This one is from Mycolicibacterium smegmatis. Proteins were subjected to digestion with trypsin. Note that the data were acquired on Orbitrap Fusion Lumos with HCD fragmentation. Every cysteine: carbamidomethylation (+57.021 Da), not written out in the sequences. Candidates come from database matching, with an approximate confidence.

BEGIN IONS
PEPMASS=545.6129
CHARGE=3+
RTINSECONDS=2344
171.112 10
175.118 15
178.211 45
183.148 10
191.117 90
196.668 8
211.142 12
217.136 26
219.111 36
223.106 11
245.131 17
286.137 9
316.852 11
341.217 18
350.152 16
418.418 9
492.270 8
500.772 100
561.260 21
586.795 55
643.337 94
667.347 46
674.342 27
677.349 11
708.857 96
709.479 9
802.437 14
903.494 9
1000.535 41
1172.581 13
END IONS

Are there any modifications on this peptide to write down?
None to report.

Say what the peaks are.
y(1)+ +R 175.118
y(4)+ +EQE 561.260
y(5)+ +I 674.342
y(6)+ +K 802.437
y(8)+ +PT 1000.535
y(8)++ 500.772
y(10)+ +GD 1172.581
y(10)++ 586.795
y(11)++ +L 643.337
y(12)++ +M 708.857
b(2)+ +AF 219.111
b(3)+ +M 350.152
a(2)+ 191.117
int(LG) 171.112
int(ML-CO) 217.136
int(ML) 245.131
int(LGD) 286.137

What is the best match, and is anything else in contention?
AFMLGDPTKIEQER
Conf.: confident, 99%